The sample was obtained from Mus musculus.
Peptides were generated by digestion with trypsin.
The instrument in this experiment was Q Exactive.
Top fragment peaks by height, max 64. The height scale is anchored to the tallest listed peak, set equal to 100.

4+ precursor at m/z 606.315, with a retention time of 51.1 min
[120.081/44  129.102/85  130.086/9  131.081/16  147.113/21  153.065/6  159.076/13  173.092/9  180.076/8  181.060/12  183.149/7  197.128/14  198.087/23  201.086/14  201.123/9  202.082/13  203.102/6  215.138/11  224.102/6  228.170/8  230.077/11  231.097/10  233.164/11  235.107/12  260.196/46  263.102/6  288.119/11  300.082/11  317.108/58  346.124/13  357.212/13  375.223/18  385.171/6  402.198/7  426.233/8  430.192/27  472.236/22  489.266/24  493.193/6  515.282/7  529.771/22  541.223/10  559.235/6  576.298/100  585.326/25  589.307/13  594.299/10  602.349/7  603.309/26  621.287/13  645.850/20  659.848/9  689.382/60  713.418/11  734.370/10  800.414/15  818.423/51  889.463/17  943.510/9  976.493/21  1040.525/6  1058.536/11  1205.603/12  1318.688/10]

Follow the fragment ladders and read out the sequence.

With a charge of 4+, the precursor at m/z 606.315 amounts to 2421.231 Da as a neutral molecule.

y ladder, read from the C-terminal end, beginning with water plus a proton (19.018):
y1 147.113: +128.095 = K
y2 260.196: +113.083 = L/I
y3 375.223: +115.027 = D
y4 489.266: +114.043 = N
y5 576.298: +87.032 = S
y6 689.382: +113.084 = L/I
y7 818.423: +129.041 = E
y8 889.463: +71.040 = A
y9 976.493: +87.030 = S
Mass difference, last y ion to MH+: 1445.75 = a gap that this step does not resolve

b ions: N-terminus first, starting mass one proton (1.007):
b2 228.170: +227.163 = a mass that would fit K + V
b3 357.212: +129.042 = E
b4 472.236: +115.024 = D
b5 585.326: +113.090 = L/I
b6 713.418: +128.092 = K
b8 943.510: +230.092 = a mass that would fit E + T, or M + V
b9 1058.536: +115.026 = D
b10 1205.603: +147.067 = F
b11 1318.688: +113.085 = L/I

Between the cleavages of b 1318.688 and y 976.493, by the precursor mass: 128.06 = Q

Partial sequence: [gap 227.163]EDLK[gap 230.092]DFLQSAELSNDLK. Each L may be isoleucine.

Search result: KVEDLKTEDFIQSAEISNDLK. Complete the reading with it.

227.163 Da is KV, whose residues add up to 227.163.
230.092 Da is TE, whose residues add up to 230.090.
Its calculated mass is 2421.227 Da, and the precursor gives 2421.231.

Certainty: firm, 99%
Annotation: 120.081 (F immonium); 129.102 (y(1)-H2O); 130.086 (y(1)-NH3); 131.081 (int. SA-CO); 147.113 (y(1)); 159.076 (int. SA); 173.092 (int. AE-CO); 201.086 (int. AE); 201.123 (int. IS); 202.082 (int. SN); 203.102 (int. TE-CO); 228.170 (b(2)); 230.077 (int. ND); 231.097 (int. TE); 235.107 (int. DF-CO); 260.196 (y(2)); 263.102 (int. DF); 288.119 (int. SAE); 317.108 (int. SND); 346.124 (int. TED); 357.212 (b(3)); 375.223 (y(3)); 430.192 (int. ISND); 472.236 (b(4)); 489.266 (y(4)); 493.193 (int. TEDF); 529.771 (b(9)^2+); 576.298 (y(5)); 585.326 (b(5)); 594.299 (b(10)-H2O^2+); 603.309 (b(10)^2+); 659.848 (b(11)^2+); 689.382 (y(6)); 713.418 (b(6)); 800.414 (y(7)-H2O); 818.423 (y(7)); 889.463 (y(8)); 943.510 (b(8)); 976.493 (y(9)); 1040.525 (b(9)-H2O); 1058.536 (b(9)); 1205.603 (b(10)); 1318.688 (b(11))